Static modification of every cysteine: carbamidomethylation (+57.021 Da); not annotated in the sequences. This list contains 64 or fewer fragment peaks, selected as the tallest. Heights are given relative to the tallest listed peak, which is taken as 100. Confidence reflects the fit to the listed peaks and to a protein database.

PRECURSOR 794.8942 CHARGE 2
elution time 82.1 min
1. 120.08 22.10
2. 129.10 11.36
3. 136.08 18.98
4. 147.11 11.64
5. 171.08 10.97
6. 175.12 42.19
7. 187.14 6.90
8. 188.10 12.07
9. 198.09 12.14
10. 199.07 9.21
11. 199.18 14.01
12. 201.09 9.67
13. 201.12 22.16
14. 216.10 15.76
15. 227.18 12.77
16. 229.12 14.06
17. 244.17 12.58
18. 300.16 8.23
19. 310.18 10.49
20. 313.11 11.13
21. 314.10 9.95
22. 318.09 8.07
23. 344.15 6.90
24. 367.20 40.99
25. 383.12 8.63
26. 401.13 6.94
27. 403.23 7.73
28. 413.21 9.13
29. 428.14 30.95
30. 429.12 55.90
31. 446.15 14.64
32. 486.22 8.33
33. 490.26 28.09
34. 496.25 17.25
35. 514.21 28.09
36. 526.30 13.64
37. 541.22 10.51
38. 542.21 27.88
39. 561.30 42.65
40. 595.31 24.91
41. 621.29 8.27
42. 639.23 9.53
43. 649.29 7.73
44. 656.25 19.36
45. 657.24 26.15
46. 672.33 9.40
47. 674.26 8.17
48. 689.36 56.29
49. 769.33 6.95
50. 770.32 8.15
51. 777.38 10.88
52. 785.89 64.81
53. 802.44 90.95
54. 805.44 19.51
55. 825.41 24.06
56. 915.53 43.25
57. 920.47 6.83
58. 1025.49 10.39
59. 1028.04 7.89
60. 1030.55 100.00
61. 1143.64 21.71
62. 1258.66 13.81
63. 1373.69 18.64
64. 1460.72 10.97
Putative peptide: QSDDIDILQASLDR
Assignment confidence: 0.99
PTMs: none; Intensity explained: 70%; Protein's organism: Giardia intestinalis; Precursor neutral mass: 1587.774 Da; Residues the ladder does not order: L12-D13
Fragment ions: 175.12 = y1, 403.23 = y3, 490.26 = y4, 561.30 = y5, 689.36 = y6, 802.44 = y7, 915.53 = y8, 1030.55 = y9, 1143.64 = y10, 1258.66 = y11, 1373.69 = y12, 1460.72 = y13, 216.10 = b2, 446.15 = b4, 674.26 = b6, 672.33 = y6-NH3, 198.09 = b2-H2O, 199.07 = b2-NH3, 313.11 = b3-H2O, 314.10 = b3-NH3, 428.14 = b4-H2O, 429.12 = b4-NH3, 541.22 = b5-H2O, 542.21 = b5-NH3, 656.25 = b6-H2O, 657.24 = b6-NH3, 769.33 = b7-H2O, 770.32 = b7-NH3, 188.10 = a2, 785.89 = prec-H2O++, 199.18 = IL-CO internal, 201.12 = SL internal, 227.18 = IL internal, 229.12 = DI internal, 318.09 = SDD internal, 344.15 = DDI internal

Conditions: The sample was taken from Giardia lamblia ATCC 50803. Sample details: material: trophozoite cells; medium: TYI-S-33; strain: WB-C6; genotype: parental, metronidazole sensitive. Digestion protease: trypsin. MS/MS on Q Exactive Plus, fragmentation by HCD.